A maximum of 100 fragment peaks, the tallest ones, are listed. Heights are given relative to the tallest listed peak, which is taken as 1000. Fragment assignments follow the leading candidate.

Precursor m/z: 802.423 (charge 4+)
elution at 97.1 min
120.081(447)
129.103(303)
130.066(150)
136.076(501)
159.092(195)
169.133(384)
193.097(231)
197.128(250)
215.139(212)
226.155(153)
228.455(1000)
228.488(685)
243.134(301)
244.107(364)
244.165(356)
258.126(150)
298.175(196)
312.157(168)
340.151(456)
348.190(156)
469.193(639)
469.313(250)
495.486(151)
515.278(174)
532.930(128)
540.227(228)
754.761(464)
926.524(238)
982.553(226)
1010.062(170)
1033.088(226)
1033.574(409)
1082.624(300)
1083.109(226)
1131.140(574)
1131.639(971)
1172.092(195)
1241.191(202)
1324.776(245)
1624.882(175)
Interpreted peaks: 244.165 y2; 469.313 y4; 982.553 y17(2+); 1033.088 y18(2+); 1082.624 y19(2+); 1131.140 y20(2+); 1241.191 y22(2+); 340.151 b3; 469.193 b4; 540.227 b5; 129.103 y1-H2O; 226.155 y2-H2O; 312.157 a3; 298.175 int. PVT; 348.190 int. LSF; 120.081 imm(F); 136.076 imm(Y); 159.092 imm(W); 1131.639 y20(2+) M+1
Peptide call: (pyro)-QDLEAWGYPVTLQVYHGLLSFTVHPKPK
Confidence: fairly confident, 90%
Mods: cyclisation to pyroglutamate on the N-terminus
Formula: C153H224N36O40
Calculated mass: 3205.6601 Da
Share of listed intensity explained: 51%
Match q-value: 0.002
Protein: RRP12-like protein (RRP12, Q5JTH9)
Residues: 224-251
Organism: Homo sapiens
Observed mass: 3205.663 Da
Order not shown by the fragments: Q1-L3, G7-Y8, L12-H24, P25-K26, P27-K28

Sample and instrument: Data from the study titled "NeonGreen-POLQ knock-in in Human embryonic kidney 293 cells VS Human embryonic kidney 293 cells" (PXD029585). The sample was obtained from Homo sapiens. Conditions of this sample: strain: HEK-293T; material: nuclear extract; extract: mNeonGreen-Trap immunoprecipitation. Proteins were cut into peptides with trypsin. How were the spectra acquired? On Orbitrap Exploris 480, using HCD.